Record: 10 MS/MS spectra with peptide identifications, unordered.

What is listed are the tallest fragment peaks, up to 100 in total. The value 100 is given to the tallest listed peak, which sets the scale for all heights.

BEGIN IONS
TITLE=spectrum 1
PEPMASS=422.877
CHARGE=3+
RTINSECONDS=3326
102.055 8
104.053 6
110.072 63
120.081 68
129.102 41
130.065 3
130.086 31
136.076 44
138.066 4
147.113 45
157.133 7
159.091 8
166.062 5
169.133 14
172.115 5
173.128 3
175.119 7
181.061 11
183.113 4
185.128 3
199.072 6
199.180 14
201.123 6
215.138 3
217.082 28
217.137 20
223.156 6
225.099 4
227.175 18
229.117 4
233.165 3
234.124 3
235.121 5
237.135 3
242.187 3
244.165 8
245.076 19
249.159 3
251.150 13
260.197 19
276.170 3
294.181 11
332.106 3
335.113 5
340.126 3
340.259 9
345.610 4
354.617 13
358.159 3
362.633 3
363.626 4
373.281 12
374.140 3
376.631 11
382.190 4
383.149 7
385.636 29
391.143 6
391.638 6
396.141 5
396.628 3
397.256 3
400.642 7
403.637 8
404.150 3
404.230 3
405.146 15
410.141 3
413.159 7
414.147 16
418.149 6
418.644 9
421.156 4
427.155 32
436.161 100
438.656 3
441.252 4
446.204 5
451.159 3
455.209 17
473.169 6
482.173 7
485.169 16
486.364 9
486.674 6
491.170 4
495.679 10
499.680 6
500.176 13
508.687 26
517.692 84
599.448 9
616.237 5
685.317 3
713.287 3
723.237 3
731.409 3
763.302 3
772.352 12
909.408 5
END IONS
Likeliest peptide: IMLHSDEFFK
ID confidence: secure
Modifications: none | Theoretical neutral mass: 1265.6114 Da | Species: Drosophila melanogaster
Fragment ions:
- 147.113: y(1)
- 294.181: y(2)
- 441.252: y(3)
- 685.317: y(5)
- 772.352: y(6)
- 909.408: y(7)
- 455.209: y(7)++
- 129.102: y(1)-H2O
- 130.086: y(1)-NH3
- 276.170: y(2)-H2O
- 446.204: y(7)-H2O++
- 217.137: a(2)
- 332.106: internal SDE
- 340.126: internal HSD
- 382.190: internal MLH
- 102.055: immonium E
- 104.053: immonium M
- 110.072: immonium H
- 120.081: immonium F

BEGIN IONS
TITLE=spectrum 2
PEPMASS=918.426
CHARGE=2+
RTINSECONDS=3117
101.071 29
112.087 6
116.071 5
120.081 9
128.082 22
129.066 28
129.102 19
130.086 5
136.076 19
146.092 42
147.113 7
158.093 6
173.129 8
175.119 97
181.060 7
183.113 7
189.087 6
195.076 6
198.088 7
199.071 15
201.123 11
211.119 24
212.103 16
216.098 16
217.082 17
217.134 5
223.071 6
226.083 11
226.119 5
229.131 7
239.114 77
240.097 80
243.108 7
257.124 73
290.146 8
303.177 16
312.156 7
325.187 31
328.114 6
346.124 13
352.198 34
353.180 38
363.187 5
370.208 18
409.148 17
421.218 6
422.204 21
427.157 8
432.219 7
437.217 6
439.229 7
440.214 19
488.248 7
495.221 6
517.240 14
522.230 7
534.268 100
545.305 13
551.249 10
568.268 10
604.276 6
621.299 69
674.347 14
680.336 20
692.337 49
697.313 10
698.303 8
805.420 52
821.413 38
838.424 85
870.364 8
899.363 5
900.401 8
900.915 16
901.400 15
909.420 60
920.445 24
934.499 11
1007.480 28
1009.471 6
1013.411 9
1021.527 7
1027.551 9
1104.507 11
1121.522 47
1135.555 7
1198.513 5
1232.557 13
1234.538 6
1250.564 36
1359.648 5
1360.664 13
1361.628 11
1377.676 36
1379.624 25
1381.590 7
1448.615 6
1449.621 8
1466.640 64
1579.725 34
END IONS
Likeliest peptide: QQISEENSDLASPFDR
ID confidence: secure
Modifications: none | Theoretical neutral mass: 1834.8333 Da | Species: Drosophila melanogaster
Fragment ions:
- 175.119: y(1)
- 290.146: y(2)
- 437.217: y(3)
- 534.268: y(4)
- 621.299: y(5)
- 692.337: y(6)
- 805.420: y(7)
- 920.445: y(8)
- 1007.480: y(9)
- 1121.522: y(10)
- 1250.564: y(11)
- 1466.640: y(13)
- 1579.725: y(14)
- 257.124: b(2)
- 370.208: b(3)
- 158.093: y(1)-NH3
- 517.240: y(4)-NH3
- 604.276: y(5)-NH3
- 1232.557: y(11)-H2O
- 1449.621: y(13)-NH3
- 239.114: b(2)-H2O
- 240.097: b(2)-NH3
- 352.198: b(3)-H2O
- 353.180: b(3)-NH3
- 439.229: b(4)-H2O
- 440.214: b(4)-NH3
- 568.268: b(5)-H2O
- 697.313: b(6)-H2O
- 698.303: b(6)-NH3
- 1013.411: b(9)-H2O
- 1198.513: b(11)-NH3
- 101.071: a(1)
- 229.131: a(2)
- 909.420: precursor-H2O++
- 173.129: internal IS-CO
- 183.113: internal IS-H2O
- 189.087: internal SE-CO
- 199.071: internal SE-H2O
- 201.123: internal IS
- 217.082: internal SE
- 328.114: internal SEE-H2O
- 346.124: internal SEE
- 112.087: immonium R-NH3
- 120.081: immonium F

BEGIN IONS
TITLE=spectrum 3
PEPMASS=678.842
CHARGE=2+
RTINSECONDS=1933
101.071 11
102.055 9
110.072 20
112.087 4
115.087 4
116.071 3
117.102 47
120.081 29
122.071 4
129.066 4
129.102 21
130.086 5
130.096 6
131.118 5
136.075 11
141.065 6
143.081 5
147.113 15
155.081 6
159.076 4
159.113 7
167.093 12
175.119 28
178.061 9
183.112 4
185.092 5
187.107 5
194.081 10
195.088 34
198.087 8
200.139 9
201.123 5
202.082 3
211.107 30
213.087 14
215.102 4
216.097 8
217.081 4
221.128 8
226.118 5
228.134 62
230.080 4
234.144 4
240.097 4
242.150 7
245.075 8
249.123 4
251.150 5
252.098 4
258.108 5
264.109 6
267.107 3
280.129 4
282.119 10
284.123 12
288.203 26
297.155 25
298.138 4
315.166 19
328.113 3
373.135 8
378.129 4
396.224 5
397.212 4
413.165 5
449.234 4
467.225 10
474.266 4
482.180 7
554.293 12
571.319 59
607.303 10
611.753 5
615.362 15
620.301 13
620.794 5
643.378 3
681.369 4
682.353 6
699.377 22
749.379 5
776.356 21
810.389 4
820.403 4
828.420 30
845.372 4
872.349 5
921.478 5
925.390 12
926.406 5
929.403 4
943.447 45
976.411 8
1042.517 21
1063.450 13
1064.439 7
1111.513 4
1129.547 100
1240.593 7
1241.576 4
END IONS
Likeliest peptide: VQSVDEQPGEIR
ID confidence: secure
Modifications: none | Theoretical neutral mass: 1355.6681 Da | Species: Drosophila melanogaster
Fragment ions:
- 175.119: y(1)
- 288.203: y(2)
- 474.266: y(4)
- 571.319: y(5)
- 699.377: y(6)
- 828.420: y(7)
- 943.447: y(8)
- 1042.517: y(9)
- 1129.547: y(10)
- 228.134: b(2)
- 315.166: b(3)
- 554.293: y(5)-NH3
- 681.369: y(6)-H2O
- 682.353: y(6)-NH3
- 620.301: y(11)-H2O++
- 620.794: y(11)-NH3++
- 211.107: b(2)-NH3
- 297.155: b(3)-H2O
- 298.138: b(3)-NH3
- 396.224: b(4)-H2O
- 200.139: a(2)
- 155.081: internal PG
- 159.113: internal SV-CO
- 187.107: internal SV
- 198.087: internal QS-H2O
- 215.102: internal VD
- 216.097: internal QS
- 217.081: internal DE-CO
- 226.118: internal QP
- 240.097: internal EQ-H2O
- 245.075: internal DE
- 258.108: internal EQ
- 284.123: internal PGE
- 373.135: internal DEQ
- 101.071: immonium Q
- 102.055: immonium E
- 112.087: immonium R-NH3

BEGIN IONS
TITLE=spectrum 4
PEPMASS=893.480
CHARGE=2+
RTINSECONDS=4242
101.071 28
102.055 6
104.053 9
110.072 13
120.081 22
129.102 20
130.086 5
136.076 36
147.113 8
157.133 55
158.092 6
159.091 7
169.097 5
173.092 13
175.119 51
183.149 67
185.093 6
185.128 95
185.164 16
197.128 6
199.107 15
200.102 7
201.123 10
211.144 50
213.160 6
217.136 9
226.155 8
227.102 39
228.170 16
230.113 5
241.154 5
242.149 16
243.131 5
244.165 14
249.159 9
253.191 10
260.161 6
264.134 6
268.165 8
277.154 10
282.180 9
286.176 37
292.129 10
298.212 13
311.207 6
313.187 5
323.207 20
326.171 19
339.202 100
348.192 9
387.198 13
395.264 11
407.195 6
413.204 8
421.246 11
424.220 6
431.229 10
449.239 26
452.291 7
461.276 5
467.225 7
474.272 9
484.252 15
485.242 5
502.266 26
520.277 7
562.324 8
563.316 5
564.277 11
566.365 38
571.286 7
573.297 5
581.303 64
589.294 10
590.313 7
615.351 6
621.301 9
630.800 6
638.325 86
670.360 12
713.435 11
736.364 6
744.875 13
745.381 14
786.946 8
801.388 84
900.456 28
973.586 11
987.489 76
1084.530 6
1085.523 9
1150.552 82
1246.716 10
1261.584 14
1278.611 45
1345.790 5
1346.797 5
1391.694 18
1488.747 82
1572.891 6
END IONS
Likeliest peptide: ALLPLQYSVYGPPPDR
ID confidence: secure
Modifications: none | Theoretical neutral mass: 1784.9461 Da
Fragment ions:
- 175.119: y(1)
- 387.198: y(3)
- 484.252: y(4)
- 581.303: y(5)
- 638.325: y(6)
- 801.388: y(7)
- 900.456: y(8)
- 987.489: y(9)
- 1150.552: y(10)
- 1278.611: y(11)
- 1391.694: y(12)
- 1488.747: y(13)
- 744.875: y(13)++
- 185.128: b(2)
- 298.212: b(3)
- 395.264: b(4)
- 158.092: y(1)-NH3
- 467.225: y(4)-NH3
- 564.277: y(5)-NH3
- 621.301: y(6)-NH3
- 485.242: y(9)-H2O++
- 1261.584: y(11)-NH3
- 630.800: y(11)-H2O++
- 736.364: y(13)-NH3++
- 157.133: a(2)
- 183.149: internal LP-CO
- 211.144: internal LP
- 242.149: internal LQ
- 264.134: internal QY-CO
- 292.129: internal QY
- 339.202: internal PLQ
- 407.195: internal SVYG
- 502.266: internal PLQY
- 589.294: internal PLQYS
- 101.071: immonium Q
- 136.076: immonium Y
- 745.381: y(13)++ 13C

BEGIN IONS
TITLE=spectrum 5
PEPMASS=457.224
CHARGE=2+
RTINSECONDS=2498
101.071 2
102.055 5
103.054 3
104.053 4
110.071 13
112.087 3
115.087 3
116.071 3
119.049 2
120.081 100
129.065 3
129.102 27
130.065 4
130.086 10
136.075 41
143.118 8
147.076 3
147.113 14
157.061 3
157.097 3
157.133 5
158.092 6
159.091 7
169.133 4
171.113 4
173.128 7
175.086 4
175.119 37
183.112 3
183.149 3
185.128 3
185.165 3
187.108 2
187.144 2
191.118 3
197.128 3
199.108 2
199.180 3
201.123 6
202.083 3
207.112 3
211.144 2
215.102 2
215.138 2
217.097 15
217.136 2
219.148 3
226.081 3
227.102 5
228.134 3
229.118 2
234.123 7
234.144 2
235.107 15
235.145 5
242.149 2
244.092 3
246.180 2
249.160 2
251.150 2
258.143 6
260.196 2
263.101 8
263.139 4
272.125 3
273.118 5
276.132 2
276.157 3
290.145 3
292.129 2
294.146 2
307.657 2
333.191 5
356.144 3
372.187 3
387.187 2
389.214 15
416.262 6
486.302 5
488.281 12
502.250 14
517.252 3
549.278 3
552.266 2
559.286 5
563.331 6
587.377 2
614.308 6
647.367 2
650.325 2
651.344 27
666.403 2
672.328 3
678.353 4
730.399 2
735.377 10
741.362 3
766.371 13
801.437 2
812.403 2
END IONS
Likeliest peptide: FDYVVDR
ID confidence: secure
Modifications: none | Theoretical neutral mass: 912.4341 Da
Fragment ions:
- 175.119: y(1)
- 290.145: y(2)
- 389.214: y(3)
- 488.281: y(4)
- 651.344: y(5)
- 766.371: y(6)
- 263.101: b(2)
- 158.092: y(1)-NH3
- 273.118: y(2)-NH3
- 372.187: y(3)-NH3
- 235.107: a(2)
- 187.108: internal VD-CO
- 215.102: internal VD
- 235.145: internal YV-CO
- 263.139: internal YV
- 112.087: immonium R-NH3
- 120.081: immonium F
- 136.075: immonium Y

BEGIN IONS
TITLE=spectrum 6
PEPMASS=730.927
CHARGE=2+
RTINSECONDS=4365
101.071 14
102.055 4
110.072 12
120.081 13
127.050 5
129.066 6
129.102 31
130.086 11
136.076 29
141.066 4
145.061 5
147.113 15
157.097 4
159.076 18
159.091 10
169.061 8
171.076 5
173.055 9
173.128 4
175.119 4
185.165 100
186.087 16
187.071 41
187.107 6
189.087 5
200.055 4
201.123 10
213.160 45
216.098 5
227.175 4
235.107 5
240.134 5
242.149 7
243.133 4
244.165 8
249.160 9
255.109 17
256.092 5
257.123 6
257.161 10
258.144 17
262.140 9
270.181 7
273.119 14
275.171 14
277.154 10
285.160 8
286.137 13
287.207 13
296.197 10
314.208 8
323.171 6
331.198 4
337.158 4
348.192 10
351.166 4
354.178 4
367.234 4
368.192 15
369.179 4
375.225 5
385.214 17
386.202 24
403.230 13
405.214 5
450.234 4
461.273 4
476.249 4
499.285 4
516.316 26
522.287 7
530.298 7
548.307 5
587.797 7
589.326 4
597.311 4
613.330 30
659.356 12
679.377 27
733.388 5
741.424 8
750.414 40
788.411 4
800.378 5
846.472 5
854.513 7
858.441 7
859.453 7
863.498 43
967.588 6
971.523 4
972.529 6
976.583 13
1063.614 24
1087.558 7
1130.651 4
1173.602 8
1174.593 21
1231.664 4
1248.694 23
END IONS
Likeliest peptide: LVGQSIIAYLQQK
ID confidence: secure
Modifications: none | Theoretical neutral mass: 1459.8399 Da | Species: Drosophila melanogaster
Fragment ions:
- 147.113: y(1)
- 275.171: y(2)
- 403.230: y(3)
- 516.316: y(4)
- 679.377: y(5)
- 750.414: y(6)
- 863.498: y(7)
- 976.583: y(8)
- 1063.614: y(9)
- 1248.694: y(11)
- 213.160: b(2)
- 270.181: b(3)
- 129.102: y(1)-H2O
- 130.086: y(1)-NH3
- 257.161: y(2)-H2O
- 258.144: y(2)-NH3
- 386.202: y(3)-NH3
- 499.285: y(4)-NH3
- 733.388: y(6)-NH3
- 846.472: y(7)-NH3
- 1231.664: y(11)-NH3
- 185.165: a(2)
- 157.097: internal VG
- 173.128: internal SI-CO
- 186.087: internal GQ
- 201.123: internal SI
- 216.098: internal QS
- 227.175: internal II
- 235.107: internal AY
- 242.149: internal LQ
- 249.160: internal YL-CO
- 255.109: internal GQS-H2O
- 257.123: internal QQ
- 273.119: internal GQS
- 277.154: internal YL
- 296.197: internal SII-H2O
- 314.208: internal SII
- 348.192: internal IAY
- 405.214: internal YLQ
- 461.273: internal IIAY
- 476.249: internal AYLQ
- 101.071: immonium Q
- 136.076: immonium Y

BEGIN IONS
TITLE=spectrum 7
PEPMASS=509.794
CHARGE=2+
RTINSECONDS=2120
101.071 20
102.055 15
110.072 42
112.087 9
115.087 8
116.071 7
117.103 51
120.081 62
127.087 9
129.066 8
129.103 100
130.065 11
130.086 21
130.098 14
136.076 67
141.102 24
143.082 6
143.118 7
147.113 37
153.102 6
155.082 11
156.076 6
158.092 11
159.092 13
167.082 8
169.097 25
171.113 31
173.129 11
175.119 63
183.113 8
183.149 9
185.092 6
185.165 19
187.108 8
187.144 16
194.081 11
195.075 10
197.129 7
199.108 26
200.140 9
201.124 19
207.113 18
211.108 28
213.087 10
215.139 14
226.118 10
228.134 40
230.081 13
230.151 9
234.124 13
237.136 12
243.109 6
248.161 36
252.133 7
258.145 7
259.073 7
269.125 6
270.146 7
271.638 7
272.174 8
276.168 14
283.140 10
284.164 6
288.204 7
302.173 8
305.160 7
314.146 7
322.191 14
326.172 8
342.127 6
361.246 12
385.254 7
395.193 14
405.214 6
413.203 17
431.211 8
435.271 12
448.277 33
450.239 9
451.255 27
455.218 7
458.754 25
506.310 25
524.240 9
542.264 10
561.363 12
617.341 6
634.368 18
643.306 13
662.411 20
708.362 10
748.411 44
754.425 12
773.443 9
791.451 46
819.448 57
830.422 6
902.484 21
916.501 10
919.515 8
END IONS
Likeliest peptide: VQETLSITK
ID confidence: secure
Modifications: none | Theoretical neutral mass: 1017.5706 Da
Fragment ions:
- 147.113: y(1)
- 248.161: y(2)
- 361.246: y(3)
- 448.277: y(4)
- 561.363: y(5)
- 662.411: y(6)
- 791.451: y(7)
- 919.515: y(8)
- 228.134: b(2)
- 129.103: y(1)-H2O
- 130.086: y(1)-NH3
- 230.151: y(2)-H2O
- 773.443: y(7)-H2O
- 902.484: y(8)-NH3
- 451.255: y(8)-H2O++
- 211.108: b(2)-NH3
- 200.140: a(2)
- 302.173: internal TLS
- 431.211: internal ETLS
- 101.071: immonium Q
- 102.055: immonium E

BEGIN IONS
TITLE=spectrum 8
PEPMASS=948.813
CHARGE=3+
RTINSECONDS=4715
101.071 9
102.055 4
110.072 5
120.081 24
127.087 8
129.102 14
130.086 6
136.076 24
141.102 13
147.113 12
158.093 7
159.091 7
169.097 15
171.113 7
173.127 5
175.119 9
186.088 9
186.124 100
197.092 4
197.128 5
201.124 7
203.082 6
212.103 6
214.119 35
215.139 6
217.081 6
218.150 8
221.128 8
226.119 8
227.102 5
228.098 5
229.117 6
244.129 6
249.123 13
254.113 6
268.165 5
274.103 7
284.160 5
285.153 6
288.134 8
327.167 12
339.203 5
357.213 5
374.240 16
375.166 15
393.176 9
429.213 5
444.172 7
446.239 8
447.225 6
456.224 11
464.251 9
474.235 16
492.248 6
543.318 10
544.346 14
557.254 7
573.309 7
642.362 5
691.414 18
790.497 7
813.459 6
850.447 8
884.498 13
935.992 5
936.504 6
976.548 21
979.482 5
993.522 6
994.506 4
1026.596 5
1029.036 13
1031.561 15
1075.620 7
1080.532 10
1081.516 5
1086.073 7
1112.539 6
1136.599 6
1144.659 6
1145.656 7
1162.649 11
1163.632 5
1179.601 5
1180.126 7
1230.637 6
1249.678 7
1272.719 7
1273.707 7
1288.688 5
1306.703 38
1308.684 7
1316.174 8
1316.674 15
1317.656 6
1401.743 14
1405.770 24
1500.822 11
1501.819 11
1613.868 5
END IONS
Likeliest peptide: NVGDTSTLADEQIVEQLFANRPVEAK
ID confidence: secure
Modifications: none | Theoretical neutral mass: 2843.4301 Da | Species: Drosophila melanogaster
Fragment ions:
- 147.113: y(1)
- 218.150: y(2)
- 543.318: y(5)
- 813.459: y(7)
- 884.498: y(8)
- 1031.561: y(9)
- 1144.659: y(10)
- 1272.719: y(11)
- 1401.743: y(12)
- 1500.822: y(13)
- 935.992: y(16)++
- 993.522: y(17)++
- 1029.036: y(18)++
- 1179.601: y(21)++
- 1316.174: y(24)++
- 214.119: b(2)
- 129.102: y(1)-H2O
- 130.086: y(1)-NH3
- 201.124: y(2)-NH3
- 197.092: b(2)-NH3
- 254.113: b(3)-NH3
- 186.124: a(2)
- 274.103: internal GDT
- 444.172: internal ADEQ
- 446.239: internal LFAN
- 101.071: immonium Q
- 102.055: immonium E
- 120.081: immonium F
- 1145.656: y(10) 13C
- 1316.674: y(24)++ 13C
- 1501.819: y(13) 13C

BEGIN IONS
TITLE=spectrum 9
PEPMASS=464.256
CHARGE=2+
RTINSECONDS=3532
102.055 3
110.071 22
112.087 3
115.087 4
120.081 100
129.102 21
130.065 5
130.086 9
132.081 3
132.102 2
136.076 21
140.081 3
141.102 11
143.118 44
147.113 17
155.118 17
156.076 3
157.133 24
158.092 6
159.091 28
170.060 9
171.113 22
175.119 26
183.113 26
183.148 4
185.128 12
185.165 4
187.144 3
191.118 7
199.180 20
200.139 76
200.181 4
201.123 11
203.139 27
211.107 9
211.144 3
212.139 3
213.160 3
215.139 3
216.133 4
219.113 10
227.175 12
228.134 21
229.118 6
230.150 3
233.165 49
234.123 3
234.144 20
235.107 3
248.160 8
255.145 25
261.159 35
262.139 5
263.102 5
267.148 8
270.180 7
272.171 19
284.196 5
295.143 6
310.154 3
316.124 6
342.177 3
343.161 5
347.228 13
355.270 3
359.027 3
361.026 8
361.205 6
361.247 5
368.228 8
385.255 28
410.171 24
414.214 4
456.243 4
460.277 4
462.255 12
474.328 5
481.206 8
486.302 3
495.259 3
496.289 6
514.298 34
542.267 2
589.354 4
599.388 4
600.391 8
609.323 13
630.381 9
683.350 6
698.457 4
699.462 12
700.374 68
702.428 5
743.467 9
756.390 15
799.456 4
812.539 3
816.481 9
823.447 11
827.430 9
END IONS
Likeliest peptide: NLWELPR
ID confidence: secure
Modifications: none | Theoretical neutral mass: 926.4974 Da | Species: Drosophila melanogaster
Fragment ions:
- 175.119: y(1)
- 272.171: y(2)
- 385.255: y(3)
- 514.298: y(4)
- 700.374: y(5)
- 228.134: b(2)
- 414.214: b(3)
- 158.092: y(1)-NH3
- 255.145: y(2)-NH3
- 368.228: y(3)-NH3
- 496.289: y(4)-H2O
- 683.350: y(5)-NH3
- 342.177: y(5)-NH3++
- 211.107: b(2)-NH3
- 200.139: a(2)
- 102.055: immonium E
- 112.087: immonium R-NH3
- 159.091: immonium W

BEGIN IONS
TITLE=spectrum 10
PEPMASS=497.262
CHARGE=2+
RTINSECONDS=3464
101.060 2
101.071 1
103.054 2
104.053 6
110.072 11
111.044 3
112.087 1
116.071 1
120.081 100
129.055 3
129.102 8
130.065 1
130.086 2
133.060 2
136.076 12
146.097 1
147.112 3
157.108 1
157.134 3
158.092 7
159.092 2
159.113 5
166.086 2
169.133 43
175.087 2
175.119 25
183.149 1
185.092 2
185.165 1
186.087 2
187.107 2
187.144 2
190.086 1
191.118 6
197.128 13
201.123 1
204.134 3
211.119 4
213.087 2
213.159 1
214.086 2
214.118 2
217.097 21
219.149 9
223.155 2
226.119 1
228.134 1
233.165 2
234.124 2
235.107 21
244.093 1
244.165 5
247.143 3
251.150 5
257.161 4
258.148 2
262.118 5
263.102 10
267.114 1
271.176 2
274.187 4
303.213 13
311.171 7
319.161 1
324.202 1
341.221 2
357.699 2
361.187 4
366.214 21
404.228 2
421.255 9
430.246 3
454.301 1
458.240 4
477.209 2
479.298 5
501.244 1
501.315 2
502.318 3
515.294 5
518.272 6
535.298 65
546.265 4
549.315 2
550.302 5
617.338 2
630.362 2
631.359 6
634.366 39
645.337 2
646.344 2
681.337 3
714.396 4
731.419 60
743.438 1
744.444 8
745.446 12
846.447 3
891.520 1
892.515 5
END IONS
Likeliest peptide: FDPVNFVR
ID confidence: secure
Modifications: none | Theoretical neutral mass: 992.5080 Da | Species: Drosophila melanogaster
Fragment ions:
- 175.119: y(1)
- 274.187: y(2)
- 421.255: y(3)
- 535.298: y(4)
- 634.366: y(5)
- 731.419: y(6)
- 366.214: y(6)++
- 846.447: y(7)
- 263.102: b(2)
- 157.108: y(1)-H2O
- 158.092: y(1)-NH3
- 257.161: y(2)-NH3
- 404.228: y(3)-NH3
- 518.272: y(4)-NH3
- 617.338: y(5)-NH3
- 714.396: y(6)-NH3
- 357.699: y(6)-NH3++
- 235.107: a(2)
- 169.133: internal PV-CO
- 185.092: internal DP-CO
- 197.128: internal PV
- 213.087: internal DP
- 214.118: internal VN
- 219.149: internal FV-CO
- 234.124: internal NF-CO
- 247.143: internal FV
- 262.118: internal NF
- 311.171: internal PVN
- 361.187: internal VNF
- 458.240: internal PVNF
- 112.087: immonium R-NH3
- 120.081: immonium F

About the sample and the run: Sample organism: Drosophila melanogaster. The digest was prepared with trypsin. Fragment spectra were generated by HCD and measured on Q Exactive.